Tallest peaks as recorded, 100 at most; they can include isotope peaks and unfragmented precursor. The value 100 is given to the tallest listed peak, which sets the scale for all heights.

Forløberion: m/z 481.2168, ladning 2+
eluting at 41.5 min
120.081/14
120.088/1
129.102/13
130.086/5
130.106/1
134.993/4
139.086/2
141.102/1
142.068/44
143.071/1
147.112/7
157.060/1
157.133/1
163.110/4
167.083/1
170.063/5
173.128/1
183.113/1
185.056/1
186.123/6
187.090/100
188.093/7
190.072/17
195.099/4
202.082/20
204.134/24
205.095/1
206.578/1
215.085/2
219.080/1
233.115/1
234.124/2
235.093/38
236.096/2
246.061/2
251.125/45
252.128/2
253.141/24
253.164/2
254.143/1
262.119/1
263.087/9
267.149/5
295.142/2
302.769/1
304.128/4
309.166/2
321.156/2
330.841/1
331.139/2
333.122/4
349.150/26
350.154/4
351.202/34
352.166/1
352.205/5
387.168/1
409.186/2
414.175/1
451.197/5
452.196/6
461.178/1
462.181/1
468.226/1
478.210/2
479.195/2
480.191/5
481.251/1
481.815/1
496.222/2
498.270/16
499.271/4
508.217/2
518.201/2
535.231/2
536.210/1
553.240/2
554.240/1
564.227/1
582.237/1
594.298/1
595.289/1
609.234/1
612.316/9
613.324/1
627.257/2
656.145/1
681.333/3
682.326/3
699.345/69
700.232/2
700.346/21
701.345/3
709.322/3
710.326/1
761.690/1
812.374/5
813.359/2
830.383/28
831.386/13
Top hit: MMSNFFGK
How sure: 0.99
Also possible: none
Modifications: none
Theoretical neutral mass: 960.4197 Da
Matched intensity: 56%
Bonds covered: 7 of 7
From protein: DNA polymerase delta subunit 3 (POLD3, Q15054)
Precursor neutral mass: 960.419 Da
Ion assignments: y1 (147.112), y2 (204.134), y3 (351.202), y4 (498.270), y5 (612.316), y6 (699.345), y7 (830.383), b2 (263.087), y1-H2O (129.102), y1-NH3 (130.086), y2-H2O (186.123), y5-NH3 (595.289), y6-H2O (681.333), y7-H2O (812.374), y7-NH3 (813.359), a2 (235.093), internal SN (202.082), internal FG (205.095), internal MS (219.080), internal NF-CO (234.124), internal NF (262.119), internal FF-CO (267.149), internal FF (295.142), internal SNF-H2O (331.139), internal MSN (333.122), internal SNF (349.150), internal FFG (352.166), internal NFF (409.186), internal MSNF (480.191), internal SNFF (496.222), imm F (120.081), y1-H2O 13C (130.106), a2 13C (236.096), internal SNF 13C (350.154), y3 13C (352.205), y4 13C (499.271), y5 13C (613.324), y6 13C (700.346), y6 13C2 (701.345), y7 13C (831.386)

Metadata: Derived from Homo sapiens. Fragmentation = HCD.